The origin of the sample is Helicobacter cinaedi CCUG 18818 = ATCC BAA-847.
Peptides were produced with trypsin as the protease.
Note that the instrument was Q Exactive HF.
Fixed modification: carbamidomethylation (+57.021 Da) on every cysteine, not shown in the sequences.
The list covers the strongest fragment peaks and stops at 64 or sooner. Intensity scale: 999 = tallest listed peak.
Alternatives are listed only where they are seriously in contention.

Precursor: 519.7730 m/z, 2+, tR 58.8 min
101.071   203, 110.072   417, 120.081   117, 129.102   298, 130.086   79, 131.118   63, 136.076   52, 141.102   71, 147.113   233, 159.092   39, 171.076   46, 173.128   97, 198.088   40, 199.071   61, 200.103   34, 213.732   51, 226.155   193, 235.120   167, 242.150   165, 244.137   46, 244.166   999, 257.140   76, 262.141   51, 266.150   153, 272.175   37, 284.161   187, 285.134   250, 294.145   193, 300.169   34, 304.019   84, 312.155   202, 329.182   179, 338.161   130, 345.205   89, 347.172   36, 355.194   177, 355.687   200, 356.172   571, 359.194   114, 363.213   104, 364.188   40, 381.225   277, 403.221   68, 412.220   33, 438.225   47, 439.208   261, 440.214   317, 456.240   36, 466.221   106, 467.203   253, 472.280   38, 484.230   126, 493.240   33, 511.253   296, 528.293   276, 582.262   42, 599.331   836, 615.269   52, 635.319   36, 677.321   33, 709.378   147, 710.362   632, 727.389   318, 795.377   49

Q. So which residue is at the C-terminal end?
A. Lysine [K].

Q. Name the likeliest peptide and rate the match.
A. [-17.0265]-QSIQAFHPK (almost certain, 99%)

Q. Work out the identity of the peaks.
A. 147.113 [y1], 244.166 [y2], 381.225 [y3], 528.293 [y4], 599.331 [y5], 300.169 [y5(2+)], 727.389 [y6], 199.071 [b2], 312.155 [b3], 440.214 [b4], 511.253 [b5], 795.377 [b7], 129.102 [y1-H2O], 130.086 [y1-NH3], 226.155 [y2-H2O], 363.213 [y3-H2O], 710.362 [y6-NH3], 355.687 [y6-NH3(2+)], 294.145 [b3-H2O], 493.240 [b5-H2O], 171.076 [a2], 284.161 [a3], 412.220 [a4], 200.103 [internal-QA], 235.120 [internal-HP], 242.150 [internal-IQ], 257.140 [internal-FH-CO], 285.134 [internal-FH], 329.182 [internal-SIQ], 347.172 [internal-QAF], 356.172 [internal-AFH], 484.230 [internal-QAFH], 101.071 [imm. Q], 110.072 [imm. H], 120.081 [imm. F]

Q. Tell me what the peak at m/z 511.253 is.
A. m/z 511.253 is assigned as b5, that is, the first 5 residues (QSIQA), charge 1+.

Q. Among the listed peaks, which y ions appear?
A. y1, y2, y3, y4, y5 and y6.

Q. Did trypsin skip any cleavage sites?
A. None.

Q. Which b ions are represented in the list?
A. b2, b3, b4, b5 and b7.